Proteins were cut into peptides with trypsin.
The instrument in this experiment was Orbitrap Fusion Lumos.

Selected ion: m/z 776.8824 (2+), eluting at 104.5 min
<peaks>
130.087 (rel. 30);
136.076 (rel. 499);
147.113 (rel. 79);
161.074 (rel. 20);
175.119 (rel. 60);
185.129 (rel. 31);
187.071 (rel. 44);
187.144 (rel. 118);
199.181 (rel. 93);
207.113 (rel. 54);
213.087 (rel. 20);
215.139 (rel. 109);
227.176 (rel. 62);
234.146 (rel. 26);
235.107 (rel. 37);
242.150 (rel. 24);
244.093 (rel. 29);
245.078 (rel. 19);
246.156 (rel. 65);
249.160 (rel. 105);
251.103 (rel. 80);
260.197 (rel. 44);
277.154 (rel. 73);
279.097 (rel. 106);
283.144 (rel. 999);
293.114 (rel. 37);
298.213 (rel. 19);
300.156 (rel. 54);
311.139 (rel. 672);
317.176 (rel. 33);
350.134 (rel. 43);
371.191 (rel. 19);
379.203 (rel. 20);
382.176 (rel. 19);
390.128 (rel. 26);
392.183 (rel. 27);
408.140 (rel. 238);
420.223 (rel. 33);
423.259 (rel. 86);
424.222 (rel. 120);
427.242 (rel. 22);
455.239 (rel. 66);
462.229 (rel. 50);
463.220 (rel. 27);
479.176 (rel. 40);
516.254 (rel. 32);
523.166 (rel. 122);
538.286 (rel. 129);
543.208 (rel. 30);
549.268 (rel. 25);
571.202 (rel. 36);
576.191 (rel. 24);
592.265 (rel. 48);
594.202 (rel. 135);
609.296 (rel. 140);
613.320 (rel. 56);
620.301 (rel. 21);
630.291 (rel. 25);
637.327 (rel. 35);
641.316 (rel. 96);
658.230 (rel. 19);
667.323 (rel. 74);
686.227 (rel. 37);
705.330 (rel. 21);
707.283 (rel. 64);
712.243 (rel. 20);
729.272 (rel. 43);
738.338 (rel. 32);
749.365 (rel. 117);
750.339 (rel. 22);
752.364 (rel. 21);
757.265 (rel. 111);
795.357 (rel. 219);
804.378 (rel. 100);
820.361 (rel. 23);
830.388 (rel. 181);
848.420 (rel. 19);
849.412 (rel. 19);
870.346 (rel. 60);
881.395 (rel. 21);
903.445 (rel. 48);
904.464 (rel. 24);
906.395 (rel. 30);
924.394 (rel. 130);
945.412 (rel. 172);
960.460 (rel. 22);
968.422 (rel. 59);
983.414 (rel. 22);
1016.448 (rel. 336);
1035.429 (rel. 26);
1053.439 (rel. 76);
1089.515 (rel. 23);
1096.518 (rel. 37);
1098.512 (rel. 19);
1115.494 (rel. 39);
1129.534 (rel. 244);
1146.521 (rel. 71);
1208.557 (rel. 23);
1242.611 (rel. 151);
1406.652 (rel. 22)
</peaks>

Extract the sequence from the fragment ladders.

At charge 2+, a precursor m/z of 776.8824 gives a neutral mass of 1551.750 Da.

With water plus a proton (19.018) as the starting point, the y ladder from the C-terminus reads:
y1 147.113: +128.095 = K
y2 260.197: +113.084 = L/I
y3 423.259: +163.062 = Y
y4 538.286: +115.027 = D
y5 667.323: +129.037 = E
y6 830.388: +163.065 = Y
y7 945.412: +115.024 = D
y8 1016.448: +71.036 = A
y9 1129.534: +113.086 = L/I
y10 1242.611: +113.077 = L/I
The last y ion falls 310.15 short of MH+, which corresponds to possibly F + Y

b series from the N-terminal end, starting value H+ (1.007):
b2 311.139: +310.132 = possibly F + Y
b3 424.222: +113.083 = L/I
b ion 1406.652: +982.430 = a stretch that the mass alone does not identify
Spacing between the final b ion and MH+ minus water: 128.09 = K

The steps fix <gap 310.132>LLADYEDYLK, where a mass stands for residues that they leave open. Read L as L or I.

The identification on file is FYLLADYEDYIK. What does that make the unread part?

310.132: FY, 310.132 by calculation
Its calculated mass is 1551.750 Da, and the precursor gives 1551.750.

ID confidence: 99%
Peak annotations:
130.087,y(1)-NH3
136.076,Y immonium
147.113,y(1)
185.129,internal LA
187.071,internal AD
199.181,internal LL-CO
227.176,internal LL
245.078,internal ED
249.160,internal YL-CO
251.103,internal DY-CO
260.197,y(2)
277.154,internal YL
279.097,internal DY
283.144,a(2)
293.114,internal YE
298.213,internal LLA
300.156,internal LAD
311.139,b(2)
350.134,internal ADY
390.128,internal DYE-H2O
392.183,internal DYI
408.140,internal DYE
423.259,y(3)
424.222,b(3)
463.220,internal LADY
479.176,internal ADYE
523.166,internal DYED
538.286,y(4)
571.202,internal YEDY
667.323,y(5)
830.388,y(6)
945.412,y(7)
1016.448,y(8)
1129.534,y(9)
1242.611,y(10)
1406.652,b(11)
Probably mixed in: AFVHWYVGEGMEEGEFSEAR [z=3] - y(1) 175.119, y(2) 246.156, b(4) 455.239, y(4) 462.229, y(5) 609.296, b(5) 641.316, y(6) 738.338, y(7) 795.357, b(6) 804.378, b(7) 903.445, y(9) 1053.439, b(9) 1089.515